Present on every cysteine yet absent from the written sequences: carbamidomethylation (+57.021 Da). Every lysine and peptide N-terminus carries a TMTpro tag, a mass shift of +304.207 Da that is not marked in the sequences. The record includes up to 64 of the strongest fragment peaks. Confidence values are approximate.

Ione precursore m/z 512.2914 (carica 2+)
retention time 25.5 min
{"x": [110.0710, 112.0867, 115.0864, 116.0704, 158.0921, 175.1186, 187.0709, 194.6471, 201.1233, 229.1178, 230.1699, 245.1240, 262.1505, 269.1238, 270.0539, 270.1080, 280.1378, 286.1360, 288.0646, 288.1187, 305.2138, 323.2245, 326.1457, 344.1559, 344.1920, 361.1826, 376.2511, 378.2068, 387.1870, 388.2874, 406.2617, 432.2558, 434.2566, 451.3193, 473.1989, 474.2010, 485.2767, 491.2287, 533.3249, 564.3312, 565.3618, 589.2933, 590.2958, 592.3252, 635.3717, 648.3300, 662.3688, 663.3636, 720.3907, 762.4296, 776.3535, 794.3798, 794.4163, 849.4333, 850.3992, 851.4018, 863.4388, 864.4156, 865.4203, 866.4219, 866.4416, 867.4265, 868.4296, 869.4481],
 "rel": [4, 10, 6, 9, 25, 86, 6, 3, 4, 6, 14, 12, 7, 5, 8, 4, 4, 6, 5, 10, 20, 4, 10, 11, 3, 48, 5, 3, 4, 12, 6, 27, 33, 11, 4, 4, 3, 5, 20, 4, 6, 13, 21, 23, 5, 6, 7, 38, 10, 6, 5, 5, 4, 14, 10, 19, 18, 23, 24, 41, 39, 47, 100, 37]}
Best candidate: ASEAVSR
Est. probability: 98%
Mods: only the fixed ones
Elemental formula: C36[13C]7H75N11[15N]2O15
Calculated monoisotopic mass: 1022.5681 Da
Mass error: +0.1 ppm
Matched intensity: 30%
Backbone bonds with an ion: 5 of 6
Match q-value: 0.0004
Species: Mus musculus
Order not fixed by the main ion series: S2-E3
Assignments: 175.1186 = y1, 262.1505 = y2, 432.2558 = y4, 648.3300 = y6, 376.2511 = b1, 592.3252 = b3, 663.3636 = b4, 762.4296 = b5, 158.0921 = y1-NH3, 245.1240 = y2-NH3, 344.1920 = y3-NH3, 564.3312 = a3, 635.3717 = a4, 270.1080 = int(SEA-H2O), 288.1187 = int(SEA), 387.1870 = int(SEAV), 112.0867 = imm(R-NH3), 305.2138 = cleaved tag

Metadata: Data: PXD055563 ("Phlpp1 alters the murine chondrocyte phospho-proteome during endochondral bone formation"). The biological source of the sample is Mus musculus. Sample conditions: material: chondrocytes; extract: total protein (unenriched); fraction: 03. Protein digestion was performed with trypsin. What were the spectra measured on? Orbitrap Fusion Lumos.